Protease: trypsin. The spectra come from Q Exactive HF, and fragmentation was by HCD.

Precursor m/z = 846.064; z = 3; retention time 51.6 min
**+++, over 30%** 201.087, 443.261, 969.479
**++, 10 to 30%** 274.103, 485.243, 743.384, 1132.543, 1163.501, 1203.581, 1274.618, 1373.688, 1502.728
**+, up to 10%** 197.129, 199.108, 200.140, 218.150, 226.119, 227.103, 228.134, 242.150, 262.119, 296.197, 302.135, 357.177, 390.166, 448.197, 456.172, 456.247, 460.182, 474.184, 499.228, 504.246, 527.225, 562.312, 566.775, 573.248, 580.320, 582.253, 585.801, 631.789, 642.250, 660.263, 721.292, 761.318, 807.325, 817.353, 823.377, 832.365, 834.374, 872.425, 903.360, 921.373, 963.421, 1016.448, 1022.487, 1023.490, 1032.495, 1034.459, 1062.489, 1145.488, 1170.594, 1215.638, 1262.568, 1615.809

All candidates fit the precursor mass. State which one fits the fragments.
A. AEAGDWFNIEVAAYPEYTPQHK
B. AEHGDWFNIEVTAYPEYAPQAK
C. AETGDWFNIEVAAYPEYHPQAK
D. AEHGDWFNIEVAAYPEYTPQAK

(C)
Counting the matched b and y ions gives 1 for A, 4 for B, 23 for C and 3 for D.

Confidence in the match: 0.99
Fragment assignments: int PE-28 at 199.108, y2-18 at 200.140, b2 at 201.087, y2 at 218.150, int PQ at 226.119, int PE at 227.103, int NI at 228.134, int VAA at 242.150, int FN at 262.119, int TGD at 274.103, b3 at 302.135, int NIE at 357.177, int YPE at 390.166, y4 at 443.261, int WFN at 448.197, b5-18 at 456.172, int NIEV at 456.247, int TGDW at 460.182, b5 at 474.184, y8^2 at 485.243, int FNIE at 504.246, int PEYH at 527.225, y9^2 at 566.775, y5 at 580.320, b6-18 at 642.250, b6 at 660.263, y6 at 743.384, b7 at 807.325, y7 at 872.425, b8-18 at 903.360, b8 at 921.373, y8 at 969.479, b9-18 at 1016.448, y17-17^2 at 1023.490, b9 at 1034.459, y9 at 1132.543, b10-18 at 1145.488, b10 at 1163.501, y10 at 1203.581, b11 at 1262.568, y11 at 1274.618, y12 at 1373.688, y13 at 1502.728, y14 at 1615.809